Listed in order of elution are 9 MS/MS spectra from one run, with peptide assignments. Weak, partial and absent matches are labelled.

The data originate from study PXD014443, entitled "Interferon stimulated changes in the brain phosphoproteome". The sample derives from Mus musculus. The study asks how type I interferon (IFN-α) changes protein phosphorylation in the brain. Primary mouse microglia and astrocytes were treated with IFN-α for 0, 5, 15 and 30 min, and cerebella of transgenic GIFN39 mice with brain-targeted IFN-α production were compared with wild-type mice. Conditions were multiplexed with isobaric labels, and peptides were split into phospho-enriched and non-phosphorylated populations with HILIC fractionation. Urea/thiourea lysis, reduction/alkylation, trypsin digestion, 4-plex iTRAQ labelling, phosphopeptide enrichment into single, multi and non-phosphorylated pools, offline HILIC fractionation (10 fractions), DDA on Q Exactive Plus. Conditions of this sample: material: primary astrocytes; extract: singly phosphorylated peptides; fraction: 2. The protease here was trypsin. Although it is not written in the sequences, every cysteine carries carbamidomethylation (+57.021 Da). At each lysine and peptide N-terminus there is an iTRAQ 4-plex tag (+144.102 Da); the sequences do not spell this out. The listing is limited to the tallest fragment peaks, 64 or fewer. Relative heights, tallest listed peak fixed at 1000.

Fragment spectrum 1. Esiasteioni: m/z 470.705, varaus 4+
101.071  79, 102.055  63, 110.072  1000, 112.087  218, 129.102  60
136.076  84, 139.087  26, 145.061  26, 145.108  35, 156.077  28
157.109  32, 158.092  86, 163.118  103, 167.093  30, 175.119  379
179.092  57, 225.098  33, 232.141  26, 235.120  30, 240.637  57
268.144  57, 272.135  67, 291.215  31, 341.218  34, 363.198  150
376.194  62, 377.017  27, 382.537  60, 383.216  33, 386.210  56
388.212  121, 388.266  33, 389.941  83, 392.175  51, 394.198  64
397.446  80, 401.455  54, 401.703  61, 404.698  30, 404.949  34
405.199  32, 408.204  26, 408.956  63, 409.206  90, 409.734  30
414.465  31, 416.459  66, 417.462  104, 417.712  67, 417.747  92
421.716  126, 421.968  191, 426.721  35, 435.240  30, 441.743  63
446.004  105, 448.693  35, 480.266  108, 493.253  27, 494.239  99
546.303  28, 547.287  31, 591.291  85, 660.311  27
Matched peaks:
175.119 → y1
363.198 → y3
494.239 → y4
591.291 → y5
409.734 → b5 2+
157.109 → y1-H2O
158.092 → y1-NH3
660.311 → y6-H3PO4
110.072 → imm. H
112.087 → imm. R-NH3
145.108 → cleaved tag
Rank 1: RRHSHS[Phospho]HS[Phospho]PMSTR (90%); alternatively RRHS[Phospho]HSHS[Phospho]PMSTR (5%)
These differ only in where the modification sits.

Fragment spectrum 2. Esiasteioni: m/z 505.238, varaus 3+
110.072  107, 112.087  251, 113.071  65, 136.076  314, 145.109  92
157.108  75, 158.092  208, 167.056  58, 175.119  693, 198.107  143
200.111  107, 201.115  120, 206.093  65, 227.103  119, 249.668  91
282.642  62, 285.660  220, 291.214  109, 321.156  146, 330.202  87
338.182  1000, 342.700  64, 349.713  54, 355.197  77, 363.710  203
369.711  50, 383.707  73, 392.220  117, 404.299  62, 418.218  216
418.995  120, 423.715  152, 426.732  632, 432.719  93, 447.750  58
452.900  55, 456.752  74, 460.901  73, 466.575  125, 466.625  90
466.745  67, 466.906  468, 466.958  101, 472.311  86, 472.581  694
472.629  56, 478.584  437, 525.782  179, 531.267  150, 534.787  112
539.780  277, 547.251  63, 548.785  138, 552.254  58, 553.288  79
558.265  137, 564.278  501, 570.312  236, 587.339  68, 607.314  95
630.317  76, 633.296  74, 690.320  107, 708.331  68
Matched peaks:
175.119 → y1
338.182 → y2
564.278 → y4
282.642 → y4 2+
570.312 → b4
285.660 → b4 2+
363.710 → b5 2+
392.220 → b6 2+
157.108 → y1-H2O
158.092 → y1-NH3
321.156 → y2-NH3
547.251 → y4-NH3
633.296 → y5-H3PO4
690.320 → y6-H3PO4
423.715 → y7-H3PO4 2+
558.265 → y10-H3PO4 2+
553.288 → b4-NH3
355.197 → b5-NH3 2+
383.707 → b6-NH3 2+
426.732 → b7-H3PO4 2+
539.780 → b9-H3PO4 2+
472.581 → p-H3PO4 3+
227.103 → PE internal
112.087 → imm. R-NH3
136.076 → imm. Y
145.109 → cleaved tag
Rank 1: RGPDRGS[Phospho]PEYR (99%)

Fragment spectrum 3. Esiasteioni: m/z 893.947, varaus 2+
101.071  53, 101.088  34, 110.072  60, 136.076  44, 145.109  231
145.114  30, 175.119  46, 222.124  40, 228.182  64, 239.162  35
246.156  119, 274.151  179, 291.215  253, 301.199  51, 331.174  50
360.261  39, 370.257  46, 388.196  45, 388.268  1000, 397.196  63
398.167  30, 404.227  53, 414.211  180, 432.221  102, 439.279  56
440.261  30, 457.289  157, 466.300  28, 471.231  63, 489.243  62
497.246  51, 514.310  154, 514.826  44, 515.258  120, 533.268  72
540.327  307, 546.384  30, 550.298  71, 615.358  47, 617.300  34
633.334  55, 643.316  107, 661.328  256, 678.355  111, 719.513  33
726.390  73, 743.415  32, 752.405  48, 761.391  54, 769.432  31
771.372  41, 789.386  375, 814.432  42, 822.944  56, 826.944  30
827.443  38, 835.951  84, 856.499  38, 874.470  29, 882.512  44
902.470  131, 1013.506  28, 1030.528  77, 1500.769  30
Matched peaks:
291.215 → y1
388.268 → y2
274.151 → b1
331.174 → b2
432.221 → b3
533.268 → b4
661.328 → b5
789.386 → b6
902.470 → b7
1030.528 → b8
370.257 → y2-H2O
457.289 → y3-H3PO4
414.211 → b3-H2O
515.258 → b4-H2O
643.316 → b5-H2O
771.372 → b6-H2O
1013.506 → b8-NH3
246.156 → a1
404.227 → a3
633.334 → a5
761.391 → a6
874.470 → a7
101.071 → imm. Q
145.109 → cleaved tag
Rank 1: EGTTQQLQTTS[Phospho]PK (95%)

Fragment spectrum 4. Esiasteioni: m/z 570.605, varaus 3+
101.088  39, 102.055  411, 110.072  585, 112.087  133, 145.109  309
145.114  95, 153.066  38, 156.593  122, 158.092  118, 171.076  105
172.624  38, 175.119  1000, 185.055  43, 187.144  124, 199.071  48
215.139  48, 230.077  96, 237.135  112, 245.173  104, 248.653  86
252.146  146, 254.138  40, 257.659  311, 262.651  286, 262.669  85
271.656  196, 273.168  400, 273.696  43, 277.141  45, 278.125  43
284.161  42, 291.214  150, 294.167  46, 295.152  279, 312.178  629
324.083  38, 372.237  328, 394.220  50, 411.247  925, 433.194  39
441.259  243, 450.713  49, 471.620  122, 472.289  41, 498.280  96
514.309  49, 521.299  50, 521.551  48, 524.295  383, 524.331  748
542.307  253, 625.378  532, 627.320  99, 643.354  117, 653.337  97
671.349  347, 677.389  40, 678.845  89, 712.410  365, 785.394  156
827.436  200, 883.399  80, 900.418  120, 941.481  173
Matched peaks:
175.119 → y1
312.178 → y2
156.593 → y2 2+
411.247 → y3
524.331 → y4
262.669 → y4 2+
625.378 → y5
712.410 → y6
827.436 → y7
941.481 → y8
273.168 → b1
372.237 → b2
158.092 → y1-NH3
294.167 → y2-H2O
295.152 → y2-NH3
394.220 → y3-NH3
441.259 → b3-H3PO4
542.307 → b4-H3PO4
671.349 → b5-H3PO4
785.394 → b6-H3PO4
900.418 → b7-H3PO4
245.173 → a1
187.144 → TL-CO internal
215.139 → TL internal
230.077 → ND internal
237.135 → VH internal
102.055 → imm. E
110.072 → imm. H
112.087 → imm. R-NH3
145.109 → cleaved tag
Rank 1: QVS[Phospho]TENDSTLVHR (85%); alternatively QVST[Phospho]ENDSTLVHR (10%)
These differ only in where the modification sits.

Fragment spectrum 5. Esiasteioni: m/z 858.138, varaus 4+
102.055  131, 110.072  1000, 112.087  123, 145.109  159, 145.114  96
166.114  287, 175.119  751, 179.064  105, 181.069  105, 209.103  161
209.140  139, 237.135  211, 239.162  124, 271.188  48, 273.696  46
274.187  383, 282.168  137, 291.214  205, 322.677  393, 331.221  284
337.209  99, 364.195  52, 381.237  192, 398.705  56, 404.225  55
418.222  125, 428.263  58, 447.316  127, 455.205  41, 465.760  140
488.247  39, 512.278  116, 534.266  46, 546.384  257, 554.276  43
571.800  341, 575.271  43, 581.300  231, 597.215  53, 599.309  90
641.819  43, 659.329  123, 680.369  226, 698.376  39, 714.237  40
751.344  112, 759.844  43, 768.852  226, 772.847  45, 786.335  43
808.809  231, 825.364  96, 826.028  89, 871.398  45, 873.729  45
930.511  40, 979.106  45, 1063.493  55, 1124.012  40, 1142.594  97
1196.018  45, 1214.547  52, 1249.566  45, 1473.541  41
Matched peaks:
175.119 → y1
331.221 → y2
166.114 → y2 2+
322.677 → y5 2+
825.364 → y6
282.168 → b1
381.237 → b2
512.278 → b3
599.309 → b4
698.376 → b5
418.222 → b6 2+
1124.012 → b20 2+
364.195 → y6-H3PO4 2+
581.300 → b4-H2O
680.369 → b5-H2O
488.247 → b8-H2O 2+
209.103 → HA internal
209.140 → VH-CO internal
237.135 → VH internal
455.205 → MSVH internal
102.055 → imm. E
110.072 → imm. H
112.087 → imm. R-NH3
145.109 → cleaved tag
Rank 1: HVMSVHASGDASHTARDEVDAAEST[Phospho]PTDRR (55%); alternatively HVMSVHAS[Phospho]GDASHTARDEVDAAESTPTDRR (15%); alternatively HVMSVHASGDAS[Phospho]HTARDEVDAAESTPTDRR (10%)
These differ only in where the modification sits.

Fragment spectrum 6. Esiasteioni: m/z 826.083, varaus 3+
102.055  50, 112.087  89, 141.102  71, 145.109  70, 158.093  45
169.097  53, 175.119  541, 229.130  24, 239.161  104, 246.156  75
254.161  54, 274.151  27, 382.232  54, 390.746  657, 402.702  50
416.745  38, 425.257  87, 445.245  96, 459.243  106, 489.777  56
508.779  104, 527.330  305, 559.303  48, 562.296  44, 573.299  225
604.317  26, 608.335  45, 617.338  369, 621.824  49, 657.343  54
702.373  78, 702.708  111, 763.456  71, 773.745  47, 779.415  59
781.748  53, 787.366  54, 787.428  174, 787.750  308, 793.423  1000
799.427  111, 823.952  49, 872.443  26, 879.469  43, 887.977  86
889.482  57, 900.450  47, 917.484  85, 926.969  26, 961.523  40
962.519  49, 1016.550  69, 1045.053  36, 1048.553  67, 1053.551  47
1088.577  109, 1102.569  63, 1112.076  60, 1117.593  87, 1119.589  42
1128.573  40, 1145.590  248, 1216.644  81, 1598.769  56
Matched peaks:
175.119 → y1
246.156 → y2
527.330 → y5
390.746 → y7 2+
872.443 → y16 2+
274.151 → b1
604.317 → b4
402.702 → b6 2+
917.484 → b7
459.243 → b7 2+
1016.550 → b8
508.779 → b8 2+
1145.590 → b9
573.299 → b9 2+
621.824 → b10 2+
657.343 → b11 2+
158.093 → y1-NH3
229.130 → y2-NH3
763.456 → y7-NH3
382.232 → y7-NH3 2+
425.257 → y8-H3PO4 2+
489.777 → y9-H3PO4 2+
617.338 → y12-H3PO4 2+
887.977 → y17-H3PO4 2+
787.366 → b6-NH3
900.450 → b7-NH3
1128.573 → b9-NH3
1598.769 → b14-H3PO4
1102.569 → b20-H3PO4 2+
889.482 → a7
1117.593 → a9
793.423 → p-H3PO4 3+
141.102 → PA-CO internal
169.097 → PA internal
254.161 → PR internal
102.055 → imm. E
112.087 → imm. R-NH3
145.109 → cleaved tag
Rank 1: ESSREALVEPASES[Phospho]PRPALAR (99%)

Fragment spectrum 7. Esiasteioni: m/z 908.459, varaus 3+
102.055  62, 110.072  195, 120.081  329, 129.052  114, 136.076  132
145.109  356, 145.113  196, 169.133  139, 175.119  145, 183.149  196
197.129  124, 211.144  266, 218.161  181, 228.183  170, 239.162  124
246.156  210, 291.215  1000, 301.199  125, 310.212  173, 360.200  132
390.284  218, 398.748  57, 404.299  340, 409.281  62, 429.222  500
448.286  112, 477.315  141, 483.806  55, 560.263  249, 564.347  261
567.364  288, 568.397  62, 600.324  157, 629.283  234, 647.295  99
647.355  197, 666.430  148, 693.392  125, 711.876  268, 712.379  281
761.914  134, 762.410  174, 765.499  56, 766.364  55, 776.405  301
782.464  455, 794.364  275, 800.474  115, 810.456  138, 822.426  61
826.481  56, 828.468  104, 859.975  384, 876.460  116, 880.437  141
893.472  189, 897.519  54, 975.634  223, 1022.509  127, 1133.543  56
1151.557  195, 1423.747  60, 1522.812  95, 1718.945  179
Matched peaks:
291.215 → y1
390.284 → y2
477.315 → y3
239.162 → y3 2+
564.347 → y4
693.392 → y5
822.426 → y6
893.472 → y7
1022.509 → y8
1151.557 → y9
1423.747 → y10
712.379 → y10 2+
1522.812 → y11
761.914 → y11 2+
1718.945 → y13
859.975 → y13 2+
246.156 → b1
360.200 → b2
1133.543 → y9-H2O
429.222 → b3-H3PO4
560.263 → b4-H3PO4
647.295 → b5-H3PO4
794.364 → b6-H3PO4
218.161 → a1
169.133 → PV-CO internal
183.149 → LP-CO internal
197.129 → PV internal
211.144 → LP internal
310.212 → LPV internal
409.281 → LPVV internal
568.397 → PVVK internal
826.481 → PVVKEE internal
102.055 → imm. E
120.081 → imm. F
145.109 → cleaved tag
762.410 → y11 2+ iso1
Rank 1: TNS[Phospho]MSFLPVVKEEAEESSVK (85%); alternatively TNSMS[Phospho]FLPVVKEEAEESSVK (10%)
These differ only in where the modification sits.

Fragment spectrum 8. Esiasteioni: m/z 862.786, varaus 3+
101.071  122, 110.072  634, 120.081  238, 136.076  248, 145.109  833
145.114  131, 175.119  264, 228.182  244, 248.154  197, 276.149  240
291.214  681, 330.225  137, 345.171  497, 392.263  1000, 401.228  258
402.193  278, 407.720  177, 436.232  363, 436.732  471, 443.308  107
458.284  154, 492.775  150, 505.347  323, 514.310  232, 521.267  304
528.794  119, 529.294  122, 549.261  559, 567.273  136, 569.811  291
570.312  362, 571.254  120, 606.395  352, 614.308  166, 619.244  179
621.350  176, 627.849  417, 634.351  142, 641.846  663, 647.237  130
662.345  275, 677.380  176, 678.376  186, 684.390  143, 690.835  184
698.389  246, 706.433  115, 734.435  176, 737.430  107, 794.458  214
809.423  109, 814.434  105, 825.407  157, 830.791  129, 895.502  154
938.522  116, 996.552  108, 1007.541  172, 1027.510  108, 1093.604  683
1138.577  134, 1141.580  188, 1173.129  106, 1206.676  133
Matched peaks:
291.214 → y1
392.263 → y2
505.347 → y3
606.395 → y4
737.430 → y5
794.458 → y6
895.502 → y7
996.552 → y8
1093.604 → y9
276.149 → b1
647.237 → b4
690.835 → b9 2+
345.171 → b2-H3PO4
402.193 → b3-H3PO4
549.261 → b4-H3PO4
662.345 → b5-H3PO4
825.407 → b6-H3PO4
641.846 → b9-H3PO4 2+
698.389 → b10-H3PO4 2+
248.154 → a1
619.244 → a4
330.225 → GK internal
443.308 → GKL internal
458.284 → QGK internal
621.350 → YQGK internal
101.071 → imm. Q
120.081 → imm. F
136.076 → imm. Y
145.109 → cleaved tag
Rank 1: MS[Phospho]GFIYQGKLPTTGMTITK (99%)

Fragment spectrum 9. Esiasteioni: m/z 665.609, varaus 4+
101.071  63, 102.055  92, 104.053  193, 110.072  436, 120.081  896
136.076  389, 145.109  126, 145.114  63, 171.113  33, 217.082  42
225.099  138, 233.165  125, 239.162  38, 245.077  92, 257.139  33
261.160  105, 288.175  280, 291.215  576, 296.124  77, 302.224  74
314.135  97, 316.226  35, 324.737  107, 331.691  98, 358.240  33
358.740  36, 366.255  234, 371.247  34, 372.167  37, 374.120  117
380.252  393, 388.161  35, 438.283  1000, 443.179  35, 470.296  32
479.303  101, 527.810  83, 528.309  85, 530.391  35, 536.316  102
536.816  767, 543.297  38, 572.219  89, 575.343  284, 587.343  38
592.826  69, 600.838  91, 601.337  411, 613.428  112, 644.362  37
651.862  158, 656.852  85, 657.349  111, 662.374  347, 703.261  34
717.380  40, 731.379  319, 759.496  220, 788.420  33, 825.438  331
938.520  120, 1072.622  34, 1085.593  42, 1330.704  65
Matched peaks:
291.215 → y1
438.283 → y2
575.343 → y3
288.175 → y3 2+
662.374 → y4
331.691 → y4 2+
825.438 → y5
938.520 → y6
1085.593 → y7
543.297 → y7 2+
530.391 → b2
316.226 → b3 2+
759.496 → b4
380.252 → b4 2+
479.303 → b6 2+
1072.622 → b7
536.816 → b7 2+
601.337 → b8 2+
1330.704 → b9
731.379 → b10 2+
644.362 → y4-H2O
613.428 → b3-H2O
371.247 → b4-H2O 2+
470.296 → b6-H2O 2+
527.810 → b7-H2O 2+
592.826 → b8-NH3 2+
656.852 → b9-H2O 2+
657.349 → b9-NH3 2+
217.082 → TD internal
225.099 → SH internal
233.165 → LF-CO internal
245.077 → DE internal
261.160 → LF internal
296.124 → PTD-H2O internal
314.135 → PTD internal
372.167 → SHF internal
374.120 → DEE internal
388.161 → YSH internal
443.179 → PTDE internal
572.219 → PTDEE internal
703.261 → PTDEEM internal
101.071 → imm. Q
102.055 → imm. E
104.053 → imm. M
110.072 → imm. H
120.081 → imm. F
136.076 → imm. Y
145.109 → cleaved tag
528.309 → b7-H2O 2+ iso1
Rank 1: LKTQPTDEEMLFIYSHFK (99%)